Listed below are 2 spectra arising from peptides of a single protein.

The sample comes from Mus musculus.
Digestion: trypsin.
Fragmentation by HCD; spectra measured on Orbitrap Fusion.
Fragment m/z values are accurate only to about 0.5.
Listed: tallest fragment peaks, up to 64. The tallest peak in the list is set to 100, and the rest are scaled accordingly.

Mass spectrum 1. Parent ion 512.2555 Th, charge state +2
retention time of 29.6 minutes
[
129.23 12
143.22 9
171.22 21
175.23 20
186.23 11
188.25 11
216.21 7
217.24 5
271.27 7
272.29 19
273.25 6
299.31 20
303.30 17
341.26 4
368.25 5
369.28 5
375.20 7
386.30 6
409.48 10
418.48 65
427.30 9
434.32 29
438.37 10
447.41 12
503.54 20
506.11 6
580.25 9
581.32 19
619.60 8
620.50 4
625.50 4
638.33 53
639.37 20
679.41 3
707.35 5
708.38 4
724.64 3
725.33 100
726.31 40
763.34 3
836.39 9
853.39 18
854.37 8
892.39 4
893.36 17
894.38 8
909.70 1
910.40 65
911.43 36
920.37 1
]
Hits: {"LGQSGFMQR": "99%"}
Ions assigned:
m/z 143.22: a2
m/z 171.22: b2
m/z 175.23: y1
m/z 271.27: a3
m/z 299.31: b3
m/z 303.30: y2
m/z 368.25: b4-H2O
m/z 369.28: b4-NH3
m/z 386.30: b4
m/z 418.48: y7-H2O²⁺
m/z 427.30: y7²⁺
m/z 434.32: y3
m/z 503.54: parent-H2O²⁺
m/z 581.32: y4
m/z 638.33: y5
m/z 639.37: y5 iso1
m/z 707.35: y6-H2O
m/z 725.33: y6
m/z 726.31: y6 iso1
m/z 836.39: y7-NH3
m/z 853.39: y7
m/z 854.37: y7 iso1
m/z 892.39: y8-H2O
m/z 893.36: y8-NH3
m/z 894.38: y8-NH3 iso1
m/z 910.40: y8
m/z 911.43: y8 iso1

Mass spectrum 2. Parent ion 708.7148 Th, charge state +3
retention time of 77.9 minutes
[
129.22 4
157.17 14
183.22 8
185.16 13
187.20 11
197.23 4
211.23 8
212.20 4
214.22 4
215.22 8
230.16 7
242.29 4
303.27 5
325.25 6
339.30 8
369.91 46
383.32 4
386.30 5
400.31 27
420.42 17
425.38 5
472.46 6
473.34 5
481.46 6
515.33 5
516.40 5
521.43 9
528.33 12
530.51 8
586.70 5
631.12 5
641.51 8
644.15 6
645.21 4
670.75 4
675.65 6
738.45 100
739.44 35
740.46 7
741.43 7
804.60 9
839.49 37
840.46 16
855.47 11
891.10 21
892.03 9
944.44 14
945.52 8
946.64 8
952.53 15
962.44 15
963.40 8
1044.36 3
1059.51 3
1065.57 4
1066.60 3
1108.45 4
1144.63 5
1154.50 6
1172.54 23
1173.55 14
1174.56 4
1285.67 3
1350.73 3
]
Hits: {"ALGGSLSSSDSPLLTPLQPGAR": "99%"}
Ions assigned:
m/z 157.17: a2 or y1-H2O
m/z 185.16: b2
m/z 214.22: a3
m/z 242.29: b3
m/z 303.27: y3
m/z 369.91: y7²⁺
m/z 383.32: y4-NH3
m/z 386.30: b5
m/z 400.31: y4
m/z 420.42: y8²⁺
m/z 521.43: b12-H2O²⁺
m/z 528.33: y5
m/z 530.51: b12²⁺
m/z 641.51: y6
m/z 738.45: y7
m/z 739.44: y7 iso1
m/z 804.60: y16-H2O²⁺
m/z 839.49: y8
m/z 840.46: y8 iso1
m/z 944.44: b11-H2O
m/z 945.52: b11-H2O iso1
m/z 952.53: y9
m/z 962.44: b11
m/z 963.40: b11 iso1
m/z 1059.51: b12
m/z 1065.57: y10
m/z 1066.60: y10 iso1
m/z 1172.54: b13
m/z 1173.55: b13 iso1
m/z 1285.67: b14

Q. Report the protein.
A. Potassium/sodium hyperpolarization-activated cyclic nucleotide-gated channel 4 (Hcn4, O70507).

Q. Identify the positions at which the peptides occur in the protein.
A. LGQSGFMQR (208-216), ALGGSLSSSDSPLLTPLQPGAR (914-935).

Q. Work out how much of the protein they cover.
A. In residues: 31 of 1201, or 3%.